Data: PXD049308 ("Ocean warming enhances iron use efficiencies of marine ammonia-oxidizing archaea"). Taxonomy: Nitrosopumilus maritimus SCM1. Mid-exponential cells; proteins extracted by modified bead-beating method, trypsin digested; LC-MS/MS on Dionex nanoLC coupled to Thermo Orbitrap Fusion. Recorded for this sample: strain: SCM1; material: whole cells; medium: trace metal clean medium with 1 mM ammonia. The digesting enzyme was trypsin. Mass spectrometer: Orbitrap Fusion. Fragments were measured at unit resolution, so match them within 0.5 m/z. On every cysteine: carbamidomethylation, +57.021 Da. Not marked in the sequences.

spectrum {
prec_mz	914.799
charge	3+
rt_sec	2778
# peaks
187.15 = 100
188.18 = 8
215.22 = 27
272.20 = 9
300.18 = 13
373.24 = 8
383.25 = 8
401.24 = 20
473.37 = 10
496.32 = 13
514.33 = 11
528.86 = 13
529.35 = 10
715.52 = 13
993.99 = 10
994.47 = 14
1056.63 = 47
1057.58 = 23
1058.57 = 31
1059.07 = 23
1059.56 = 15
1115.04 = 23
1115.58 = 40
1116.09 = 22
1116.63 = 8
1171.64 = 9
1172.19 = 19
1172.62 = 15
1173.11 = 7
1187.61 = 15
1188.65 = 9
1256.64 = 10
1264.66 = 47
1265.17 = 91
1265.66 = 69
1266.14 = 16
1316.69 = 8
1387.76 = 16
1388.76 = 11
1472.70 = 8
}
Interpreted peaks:
  187.15 a2
  215.22 b2
  272.20 b3
  373.24 a4
  383.25 b4-H2O
  401.24 b4
  473.37 y4
  496.32 b5-H2O
  514.33 b5
  528.86 y9++
  715.52 y6
  994.47 y17++
  1056.63 y9
  1057.58 y9 13C
  1058.57 y18++
  1115.04 y19++
  1171.64 y20++
  1187.61 y10
  1188.65 y10 13C
  1264.66 y22++
  1316.69 y11
  1387.76 y12
  1388.76 y12 13C
Proposed sequence: TIGEILEENDLKAEMPEDLENIVK (99%)
Formula: C118H196N28O44S | Calculated monoisotopic mass: 2741.3681 Da | Bonds covered: 12 of 23 | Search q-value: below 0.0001 | Taxon: Nitrosopumilus maritimus | Order taken from the database: T1-I2, E8-K12, P16-D18, L19-E20, N21-K24